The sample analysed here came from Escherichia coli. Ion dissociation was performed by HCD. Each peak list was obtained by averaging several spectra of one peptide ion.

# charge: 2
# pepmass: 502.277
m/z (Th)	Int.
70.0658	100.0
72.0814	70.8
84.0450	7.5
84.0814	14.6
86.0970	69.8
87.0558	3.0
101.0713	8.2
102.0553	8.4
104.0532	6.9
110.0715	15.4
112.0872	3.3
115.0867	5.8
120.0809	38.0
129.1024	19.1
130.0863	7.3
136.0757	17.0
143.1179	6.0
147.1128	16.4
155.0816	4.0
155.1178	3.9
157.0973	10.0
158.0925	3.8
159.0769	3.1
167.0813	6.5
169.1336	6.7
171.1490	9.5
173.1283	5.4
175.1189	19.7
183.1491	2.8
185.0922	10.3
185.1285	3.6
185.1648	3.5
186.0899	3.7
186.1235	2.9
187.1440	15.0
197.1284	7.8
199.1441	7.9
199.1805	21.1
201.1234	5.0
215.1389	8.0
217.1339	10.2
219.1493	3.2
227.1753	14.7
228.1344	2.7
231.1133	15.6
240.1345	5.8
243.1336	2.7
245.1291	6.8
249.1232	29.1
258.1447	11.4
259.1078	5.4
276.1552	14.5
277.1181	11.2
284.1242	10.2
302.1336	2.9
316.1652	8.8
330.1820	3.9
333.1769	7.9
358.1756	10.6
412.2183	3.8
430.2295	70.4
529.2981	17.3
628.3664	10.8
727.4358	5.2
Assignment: EFVVVPGEK (prob. 99%)
Mods: none | Calculated monoisotopic mass: 1002.5386 Da | Intensity explained: 61% | Protein match: Lipophilic envelope-spanning tunnel protein B (letB, P76272) | Organism: Escherichia coli
Explained peaks:
ion	m/z
immonium P	70.0658
immonium V	72.0814
y4	430.2295
immonium F	120.0809
a2	249.1232
y1-H2O	129.1024
y5	529.2981
y1	147.1128
immonium K-NH3	84.0814
y2	276.1552
y2-H2O	258.1447
b2	277.1181
y6	628.3664
b3-H2O	358.1756
internal PGE	284.1242
internal VV-CO	171.1490
a1	102.0553
internal VV	199.1441
y3	333.1769
internal VP	197.1284
immonium E-H2O	84.0450
y1-NH3	130.0863
internal VP-CO	169.1336
b2-H2O	259.1078
y7	727.4358
internal PG	155.0816
y4-H2O	412.2183